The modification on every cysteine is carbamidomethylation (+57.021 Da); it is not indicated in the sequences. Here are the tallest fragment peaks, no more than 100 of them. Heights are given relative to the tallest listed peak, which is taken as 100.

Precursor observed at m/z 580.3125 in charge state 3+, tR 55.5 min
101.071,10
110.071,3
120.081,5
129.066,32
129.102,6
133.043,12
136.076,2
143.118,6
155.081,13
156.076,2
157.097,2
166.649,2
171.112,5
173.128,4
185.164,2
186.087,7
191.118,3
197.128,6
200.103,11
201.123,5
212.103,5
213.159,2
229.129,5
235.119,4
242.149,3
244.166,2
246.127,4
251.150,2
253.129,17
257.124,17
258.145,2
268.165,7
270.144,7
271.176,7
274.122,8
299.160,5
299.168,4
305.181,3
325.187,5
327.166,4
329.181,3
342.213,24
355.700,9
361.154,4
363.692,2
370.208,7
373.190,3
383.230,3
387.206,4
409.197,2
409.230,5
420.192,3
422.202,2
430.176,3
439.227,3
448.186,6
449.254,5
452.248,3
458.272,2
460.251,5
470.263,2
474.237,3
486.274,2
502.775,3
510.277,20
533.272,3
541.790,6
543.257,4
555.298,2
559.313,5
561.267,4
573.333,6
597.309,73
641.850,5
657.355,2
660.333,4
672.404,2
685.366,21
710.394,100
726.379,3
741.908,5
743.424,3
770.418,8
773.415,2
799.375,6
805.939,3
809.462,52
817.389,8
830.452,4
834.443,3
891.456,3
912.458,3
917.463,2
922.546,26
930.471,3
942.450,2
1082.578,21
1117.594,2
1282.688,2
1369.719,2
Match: AGAGLSSLCLVLSTRPH (confidence 99%)
Modifications: only the fixed ones | Monoisotopic mass: 1737.9196 Da | Error: -2.3 ppm | Backbone bonds with an ion: 15 of 16 | Species: Homo sapiens | Neutral mass: 1737.916 Da | Residues whose order the peaks leave open: S7-L8
Explained peaks:
  101.071 a2
  110.071 imm(H)
  129.066 b2
  133.043 imm(C(cam))
  143.118 int. GL-CO
  156.076 y1
  171.112 int. GL
  173.128 int. LS-CO
  185.164 int. LV-CO
  186.087 int. GAG
  200.103 b3
  201.123 int. LS
  213.159 int. LV
  229.129 a4
  235.119 y2-H2O
  242.149 int. AGL
  246.127 int. LC-CO
  253.129 y2
  257.124 b4
  258.145 int. GLS
  274.122 int. LC
  299.160 y5^2
  329.181 int. AGLS
  342.213 a5
  355.700 y6^2
  361.154 int. SLC
  370.208 b5
  373.190 int. CLV
  387.206 int. LCL
  409.230 y3
  439.227 b6-H2O
  448.186 int. SSLC
  458.272 int. LSTR
  474.237 int. SLCL
  486.274 int. LCLV
  510.277 y4
  541.790 y9^2
  597.309 y5
  641.850 y11^2
  657.355 b8
  685.366 y12^2
  710.394 y6
  741.908 y13^2
  770.418 y14^2
  799.375 b9-H2O
  805.939 y15^2
  809.462 y7
  817.389 b9
  834.443 y16^2
  912.458 b10-H2O
  922.546 y8
  930.471 b10
  1082.578 y9
  1282.688 y11
  1369.719 y12

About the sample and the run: The analysed material came from Homo sapiens. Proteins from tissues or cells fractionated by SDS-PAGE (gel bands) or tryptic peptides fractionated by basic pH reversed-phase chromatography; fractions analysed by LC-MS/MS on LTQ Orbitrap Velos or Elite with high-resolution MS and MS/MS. Experimental condition: clinical group: histologically normal; time: adult; material: kidney; extract: SDS-PAGE gel protein fractionation; method: gel fractionation, LTQ Orbitrap Velos; fraction: 14. Fragmentation was done with HCD.